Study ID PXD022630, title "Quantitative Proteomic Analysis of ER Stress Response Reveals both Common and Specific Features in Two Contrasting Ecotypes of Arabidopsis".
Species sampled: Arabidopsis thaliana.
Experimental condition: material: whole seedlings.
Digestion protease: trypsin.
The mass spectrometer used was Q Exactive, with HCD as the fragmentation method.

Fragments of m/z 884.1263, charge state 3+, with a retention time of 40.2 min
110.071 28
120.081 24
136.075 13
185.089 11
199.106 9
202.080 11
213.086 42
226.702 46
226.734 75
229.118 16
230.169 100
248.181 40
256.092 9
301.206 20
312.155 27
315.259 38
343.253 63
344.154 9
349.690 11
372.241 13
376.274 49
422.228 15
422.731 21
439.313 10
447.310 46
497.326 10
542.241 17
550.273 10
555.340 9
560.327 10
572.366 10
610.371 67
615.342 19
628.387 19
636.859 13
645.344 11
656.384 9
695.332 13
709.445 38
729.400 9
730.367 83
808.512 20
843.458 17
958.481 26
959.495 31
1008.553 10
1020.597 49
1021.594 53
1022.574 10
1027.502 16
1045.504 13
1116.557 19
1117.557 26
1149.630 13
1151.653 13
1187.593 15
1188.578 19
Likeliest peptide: [TMT6plex]-AAGWDLDSAANSIEPDVVYAK[TMT6plex]
Conf.: firm
Calculated mass: 2649.3692 Da; Mass error: -4.6 ppm; Matched intensity: 56%; Bond coverage: 16 of 20; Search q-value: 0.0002; Measured neutral mass: 2649.357 Da
Ion assignments: 136.075 (immonium Y), 230.169 (tag ion), 301.206 (b1), 312.155 (int. PDV), 344.154 (int. SAAN), 372.241 (b2), 376.274 (y1), 447.310 (y2), 610.371 (y3), 615.342 (b4), 709.445 (y4), 730.367 (b5), 808.512 (y5), 843.458 (b6), 958.481 (b7), 959.495 (b7+i), 1020.597 (y7), 1021.594 (y7+i), 1027.502 (b8-18), 1045.504 (b8), 1116.557 (b9), 1117.557 (b9+i), 1149.630 (y8), 1187.593 (b10), 1188.578 (b10+i)